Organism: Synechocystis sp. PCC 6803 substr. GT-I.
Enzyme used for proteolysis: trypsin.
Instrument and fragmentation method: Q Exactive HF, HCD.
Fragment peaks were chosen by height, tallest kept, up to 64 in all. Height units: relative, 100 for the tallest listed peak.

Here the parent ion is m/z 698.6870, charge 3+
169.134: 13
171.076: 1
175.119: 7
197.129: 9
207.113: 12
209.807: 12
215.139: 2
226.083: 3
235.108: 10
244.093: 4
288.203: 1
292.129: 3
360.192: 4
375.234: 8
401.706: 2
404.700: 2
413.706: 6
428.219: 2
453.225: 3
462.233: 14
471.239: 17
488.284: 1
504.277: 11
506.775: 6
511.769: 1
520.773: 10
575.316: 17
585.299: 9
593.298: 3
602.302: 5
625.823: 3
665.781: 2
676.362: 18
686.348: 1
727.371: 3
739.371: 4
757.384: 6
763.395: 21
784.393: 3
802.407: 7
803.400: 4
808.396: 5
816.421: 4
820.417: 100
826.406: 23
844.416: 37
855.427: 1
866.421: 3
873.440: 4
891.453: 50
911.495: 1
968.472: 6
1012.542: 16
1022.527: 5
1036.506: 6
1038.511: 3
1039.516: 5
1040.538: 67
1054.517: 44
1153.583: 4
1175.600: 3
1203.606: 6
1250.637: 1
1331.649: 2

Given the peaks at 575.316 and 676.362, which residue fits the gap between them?
Gap: 101.046 | Match: threonine (T) | Residue mass: 101.048

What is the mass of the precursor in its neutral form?
(m/z − 1.00728) × 3 = 2093.039 Da.

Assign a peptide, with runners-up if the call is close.
ELARN[+0.9840]TASPVYAGSTAESLR [0.95]

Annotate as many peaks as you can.
175.119 y1 +R; 288.203 y2 +L; 375.234 y3 +S; 504.277 y4 +E; 575.316 y5 +A; 676.362 y6 +T; 763.395 y7 +S; 820.417 y8 +G; 891.453 y9 +A; 1054.517 y10 +Y; 1153.583 y11 +V; 1250.637 y12 +P; 625.823 y12++; 585.299 b5; 686.348 b6 +T; 757.384 b7 +A; 844.416 b8 +S; 471.239 b9++ +P; 1040.538 b10 +V; 520.773 b10++; 1203.606 b11 +Y; 602.302 b11++; 1331.649 b13 +AG; 802.407 y8-H2O; 401.706 y8-H2O++; 873.440 y9-H2O; 1036.506 y10-H2O; 739.371 b7-H2O; 826.406 b8-H2O; 413.706 b8-H2O++; 462.233 b9-H2O++; 1022.527 b10-H2O; 511.769 b10-H2O++; 593.298 b11-H2O++; 215.139 a2; 816.421 a8; 1012.542 a10; 1175.600 a11; 169.134 int(PV-CO); 197.129 int(PV); 207.113 int(YA-CO); 235.108 int(YA); 292.129 int(YAG); 360.192 int(PVY)

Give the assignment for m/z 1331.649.
The m/z 1331.649 peak is b13, meaning the first 13 residues (ELARNTASPVYAG), charge 1+.

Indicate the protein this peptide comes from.
Phycobilisome 32.1 kDa linker polypeptide, phycocyanin-associated, rod 2 (cpcC2, P73204), residues 193 to 212.

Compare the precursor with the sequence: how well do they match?
Calc. m/z 698.6869, error +0.1 ppm.